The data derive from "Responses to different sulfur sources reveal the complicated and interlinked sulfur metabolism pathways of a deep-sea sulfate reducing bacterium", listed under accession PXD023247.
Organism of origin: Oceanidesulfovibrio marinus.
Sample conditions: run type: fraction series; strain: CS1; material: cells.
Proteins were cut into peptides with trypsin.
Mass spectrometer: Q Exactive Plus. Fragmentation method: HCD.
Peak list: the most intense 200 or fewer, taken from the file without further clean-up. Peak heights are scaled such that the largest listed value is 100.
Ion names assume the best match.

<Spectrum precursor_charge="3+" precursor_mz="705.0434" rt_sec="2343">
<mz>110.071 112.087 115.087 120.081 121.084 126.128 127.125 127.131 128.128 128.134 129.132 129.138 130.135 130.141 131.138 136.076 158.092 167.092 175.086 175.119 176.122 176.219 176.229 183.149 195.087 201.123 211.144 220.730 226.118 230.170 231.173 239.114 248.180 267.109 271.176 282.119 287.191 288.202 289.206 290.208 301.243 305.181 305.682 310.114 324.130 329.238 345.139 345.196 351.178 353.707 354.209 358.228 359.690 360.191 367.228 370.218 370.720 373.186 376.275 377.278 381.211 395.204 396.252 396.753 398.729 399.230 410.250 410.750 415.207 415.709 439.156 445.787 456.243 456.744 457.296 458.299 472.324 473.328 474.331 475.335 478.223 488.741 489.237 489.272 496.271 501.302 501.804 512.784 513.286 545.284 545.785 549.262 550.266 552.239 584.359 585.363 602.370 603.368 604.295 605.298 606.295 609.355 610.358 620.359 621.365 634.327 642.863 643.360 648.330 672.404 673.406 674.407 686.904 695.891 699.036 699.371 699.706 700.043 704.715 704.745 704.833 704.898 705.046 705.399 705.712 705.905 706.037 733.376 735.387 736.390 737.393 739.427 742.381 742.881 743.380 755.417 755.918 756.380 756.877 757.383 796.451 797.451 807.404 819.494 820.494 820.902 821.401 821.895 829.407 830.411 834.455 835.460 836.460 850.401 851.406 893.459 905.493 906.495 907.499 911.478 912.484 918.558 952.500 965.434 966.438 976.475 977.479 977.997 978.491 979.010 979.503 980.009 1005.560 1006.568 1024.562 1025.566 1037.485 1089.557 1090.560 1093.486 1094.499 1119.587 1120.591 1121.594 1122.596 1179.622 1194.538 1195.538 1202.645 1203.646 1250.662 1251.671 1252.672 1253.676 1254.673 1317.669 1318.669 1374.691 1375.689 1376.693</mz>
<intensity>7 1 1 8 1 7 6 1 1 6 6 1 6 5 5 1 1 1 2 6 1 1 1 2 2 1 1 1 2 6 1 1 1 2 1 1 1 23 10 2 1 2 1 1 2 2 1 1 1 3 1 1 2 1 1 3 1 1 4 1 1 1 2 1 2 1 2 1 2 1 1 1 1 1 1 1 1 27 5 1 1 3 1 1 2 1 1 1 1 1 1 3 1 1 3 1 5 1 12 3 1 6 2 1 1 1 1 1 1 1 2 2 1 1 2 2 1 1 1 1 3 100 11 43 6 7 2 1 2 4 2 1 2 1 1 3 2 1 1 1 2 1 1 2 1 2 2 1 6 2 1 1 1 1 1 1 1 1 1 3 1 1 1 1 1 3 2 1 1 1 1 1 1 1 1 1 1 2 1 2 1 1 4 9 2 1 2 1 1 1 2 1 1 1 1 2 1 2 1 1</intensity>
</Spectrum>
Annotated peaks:
ion	m/z
immonium H	110.071
immonium F	120.081
immonium F 13C	121.084
tag reporter	126.128
tag reporter	127.125
tag reporter	127.131
tag reporter	128.128
tag reporter	128.134
tag reporter	129.132
tag reporter	129.138
tag reporter	130.135
tag reporter	130.141
tag reporter	131.138
int. GH-CO	167.092
int. GH	195.087
int. PQ	226.118
whole tag	230.170
whole tag 13C	231.173
int. HE-CO	239.114
int. HE	267.109
a1+	301.243
int. DGH	310.114
int. GHE	324.130
b1+	329.238
y4++	370.218
y4++ 13C	370.720
int. PQF	373.186
y1+	376.275
y1+ 13C	377.278
y5++	398.729
y5++ 13C	399.230
int. DGHE	439.156
y6++	456.243
y6++ 13C	456.744
y2+	473.328
y2+ 13C	474.331
y2+ 13C2	475.335
b2+	489.272
y7++	512.784
y7++ 13C	513.286
y3-H2O+	584.359
y3-H2O+ 13C	585.363
y3+	602.370
b3+	604.295
b3+ 13C	605.298
y9++	642.863
y9++ 13C	643.360
prec-H2O+++	699.036
prec-H2O+++ 13C	699.371
prec-H2O+++ 13C2	699.706
prec-H2O+++ 13C3	700.043
prec+++	705.046
y4+	739.427
y11++	755.417
y11++ 13C	755.918
b11++	756.380
b11++ 13C	756.877
b11++ 13C2	757.383
y5+	796.451
y5+ 13C	797.451
b12++	820.902
b12++ 13C	821.401
b5+	829.407
b5+ 13C	830.411
y6-H2O+	893.459
y6+	911.478
y6+ 13C	912.484
b6+	976.475
b6+ 13C	977.479
b6+ 13C2	978.491
b6+ 13C3	979.503
y7+	1024.562
y7+ 13C	1025.566
b7+	1089.557
b7+ 13C	1090.560
b8+	1202.645
b8+ 13C	1203.646
b9+	1317.669
b9+ 13C	1318.669
b10+	1374.691
b10+ 13C	1375.689
b10+ 13C2	1376.693
Proposed peptide: (+229.16)-VC(+57.02)DPQFLLDGHEPK(+229.16)
Estimated confidence: high
Formula: C89[13C]8H151N21[15N]2O27S; Matched intensity: 39%; Backbone bonds with an ion: 12 of 13; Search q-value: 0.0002; Protein match: DNA-binding protein (DQK91_05105, A0A6P1ZNZ9); Position in protein: 45-58; Species: Oceanidesulfovibrio marinus
Apparently also in the isolation window: (+229.16)-GAVYDVAVDLR, 2+, precursor 703.90. Ions: y1+ 175.119, y2+ 288.202, b2+ 358.228, b3+ 457.296, b4+ 620.359, y6+ 672.404, b5+ 735.387, b6+ 834.455, b7+ 905.493, b9+ 1119.587, y10+ 1120.591